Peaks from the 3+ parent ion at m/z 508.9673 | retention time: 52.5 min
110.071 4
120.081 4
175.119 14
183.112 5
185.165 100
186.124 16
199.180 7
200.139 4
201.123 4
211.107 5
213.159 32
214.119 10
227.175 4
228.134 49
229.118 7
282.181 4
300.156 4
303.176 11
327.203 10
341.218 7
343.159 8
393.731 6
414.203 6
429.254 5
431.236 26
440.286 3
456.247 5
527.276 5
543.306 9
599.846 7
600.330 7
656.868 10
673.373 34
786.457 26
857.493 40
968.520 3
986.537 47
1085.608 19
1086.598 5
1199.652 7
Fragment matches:
mz,ion
175.119,y_1
185.165,a_2
186.124,int. NV-CO
199.180,int. IL-CO
200.139,int. LN-CO
201.123,int. VE-CO
211.107,int. VE-H2O
213.159,b_2
214.119,int. NV
227.175,int. IL
228.134,int. LN
229.118,int. VE
300.156,int. VEA
303.176,y_2
327.203,int. LNV
341.218,int. ILN
343.159,int. NVE
393.731,y_5^2
429.254,y_6^2
431.236,y_3
440.286,b_4
456.247,int. LNVE
543.306,y_8^2
600.330,y_9^2
656.868,y_10^2
673.373,y_4
786.457,y_5
857.493,y_6
968.520,y_7-H2O
986.537,y_7
1085.608,y_8
1199.652,y_9
Call: VILNVEALK[GG]QQR - very high, 99%
Chemical formula: C66H117N21O20 | Theoretical neutral mass: 1523.8784 Da | Mass error: +1.1 ppm | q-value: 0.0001 | Protein: DENN domain-containing protein 10 (Dennd10, Q9D8N2) | Position in protein: 325-336 | Taxon: Mus musculus

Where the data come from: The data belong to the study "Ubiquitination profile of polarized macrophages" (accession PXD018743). The sample material stems from Mus musculus. Conditions of this sample: material: macrophages; treatment: interleukin-4; extract: K-ε-GG ubiquitin remnant peptide enrichment. Enzyme used for proteolysis: trypsin. Peptides were fragmented with HCD and the spectra were recorded on Q Exactive.